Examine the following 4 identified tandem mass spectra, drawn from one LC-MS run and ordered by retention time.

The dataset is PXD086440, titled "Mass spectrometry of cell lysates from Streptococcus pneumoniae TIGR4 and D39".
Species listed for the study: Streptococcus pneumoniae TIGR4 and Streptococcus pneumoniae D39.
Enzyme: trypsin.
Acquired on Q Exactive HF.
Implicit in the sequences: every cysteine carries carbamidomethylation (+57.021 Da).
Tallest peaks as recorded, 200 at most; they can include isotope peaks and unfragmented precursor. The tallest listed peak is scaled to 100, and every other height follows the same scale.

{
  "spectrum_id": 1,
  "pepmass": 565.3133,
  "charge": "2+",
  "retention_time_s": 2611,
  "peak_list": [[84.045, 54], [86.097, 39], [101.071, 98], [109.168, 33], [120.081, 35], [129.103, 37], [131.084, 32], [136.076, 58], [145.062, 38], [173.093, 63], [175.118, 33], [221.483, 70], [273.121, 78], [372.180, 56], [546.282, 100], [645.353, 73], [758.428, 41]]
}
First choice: SGQVLVN(+0.98)GQVK [85%] / SGQVLVNGQ(+0.98)VK [10%]
The doubt is over which residue is modified.
Elemental formula: C48H84N14O17
Monoisotopic mass: 1128.6139 Da
Error: -1.6 ppm
Bonds covered: 5 of 10
Protein: Pseudouridine synthase (rluD, A0A0H2ZLJ4)
Organism: Streptococcus pneumoniae
Observed mass: 1128.612 Da
Order not shown by the fragments: S1-G2, N7-K11
Annotation, taking the likeliest candidate: 546.282 [y5]; 101.071 [immonium Q]; 273.121 [b3]; 645.353 [y6]; 372.180 [b4]; 84.045 [immonium Q-NH3]; 758.428 [y7]; 86.097 [immonium L/I]; 145.062 [b2]; 129.103 [y1-H2O]

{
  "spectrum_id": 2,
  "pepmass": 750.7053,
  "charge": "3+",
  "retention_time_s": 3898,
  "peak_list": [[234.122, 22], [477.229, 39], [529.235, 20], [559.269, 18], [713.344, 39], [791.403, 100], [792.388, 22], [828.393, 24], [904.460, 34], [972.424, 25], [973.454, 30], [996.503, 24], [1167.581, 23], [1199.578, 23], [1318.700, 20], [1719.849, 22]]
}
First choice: RNEELAN(+0.98)SGINFIGTGVSGGEK [85%]
Elemental formula: C94H152N28O36
Monoisotopic mass: 2249.0924 Da
Error: +0.7 ppm
Bonds covered: 8 of 21
Protein: 6-phosphogluconate dehydrogenase, decarboxylating (gnd, A0A0H2ZLA5)
Organism: Streptococcus pneumoniae
Observed mass: 2249.094 Da
Order not shown by the fragments: R1-E4, L5-A6, S8-G9, I10-N11, G14-V17, S18-K22
Annotation: 791.403 [y9]; 477.229 [y5]; 713.344 [b6]; 904.460 [y10]; 972.424 [b9]; 828.393 [b7]; 1199.578 [b11]; 529.235 [b4]; 559.269 [y6-NH3]

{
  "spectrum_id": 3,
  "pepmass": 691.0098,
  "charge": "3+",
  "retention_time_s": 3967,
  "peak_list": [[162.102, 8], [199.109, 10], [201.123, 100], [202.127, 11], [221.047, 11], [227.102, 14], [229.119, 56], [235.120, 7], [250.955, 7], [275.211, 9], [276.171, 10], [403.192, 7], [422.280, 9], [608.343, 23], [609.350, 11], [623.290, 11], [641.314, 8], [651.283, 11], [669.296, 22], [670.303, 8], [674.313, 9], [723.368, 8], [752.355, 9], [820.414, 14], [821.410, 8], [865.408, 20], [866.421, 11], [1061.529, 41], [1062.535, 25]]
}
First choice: DLLPEGFTHPGSPN(+0.98)GEFKK [99%]
Elemental formula: C94H139N23O30
Monoisotopic mass: 2070.0058 Da
Error: +0.8 ppm
Bonds covered: 9 of 18
Protein: Isoleucine--tRNA ligase (ileS, Q04JB0)
Organism: Streptococcus pneumoniae
Observed mass: 2070.008 Da
Order not shown by the fragments: D1-L2, P4-E5, G6-H9, P10-S12, G15-E16
Annotation: 201.123 [a2]; 229.119 [b2]; 1061.529 [y10]; 1062.535 [y10 iso1]; 608.343 [y5]; 669.296 [int. PEGFTH]; 865.408 [y16++]; 227.102 [int. PE]; 820.414 [y7]; 609.350 [y5 iso1]; 202.127 [a2 iso1]; 276.171 [int. FK]; 199.109 [int. PE-CO]; 275.211 [y2]; 422.280 [y3]; 674.313 [int. PN(+0.98)GEFK]; 752.355 [y14++]; 670.303 [int. PEGFTH iso1]; 821.410 [y7 iso1]; 641.314 [y12-H2O++]; 723.368 [y6]; 235.120 [int. HP]

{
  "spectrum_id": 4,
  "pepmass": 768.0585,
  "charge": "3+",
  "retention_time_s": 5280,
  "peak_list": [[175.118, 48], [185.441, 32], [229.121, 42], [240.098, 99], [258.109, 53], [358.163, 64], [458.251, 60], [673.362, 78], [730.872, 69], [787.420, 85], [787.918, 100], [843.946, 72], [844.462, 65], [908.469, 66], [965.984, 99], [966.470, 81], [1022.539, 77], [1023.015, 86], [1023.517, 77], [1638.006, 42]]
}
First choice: EQLDEILDTLTDREENVLR with an M+1 precursor [99%]
Elemental formula: C96H161N27O38
Monoisotopic mass: 2300.1496 Da
Bonds covered: 9 of 18
Protein: RNA polymerase sigma factor SigA (sigA, P0A4I9)
Organism: Streptococcus pneumoniae
Observed mass: 2301.154 Da (M+1 peak)
Order not shown by the fragments: E1-Q2, T9-D12, R13-L18
Annotation: 787.918 [y13++ iso1]; 965.984 [y16++]; 240.098 [b2-H2O]; 787.420 [y13++]; 673.362 [y11++]; 1022.539 [y17++]; 843.946 [y14++]; 730.872 [y12++]; 908.469 [y15++]; 358.163 [int. LDE]; 458.251 [y7++]; 258.109 [b2]; 175.118 [y1]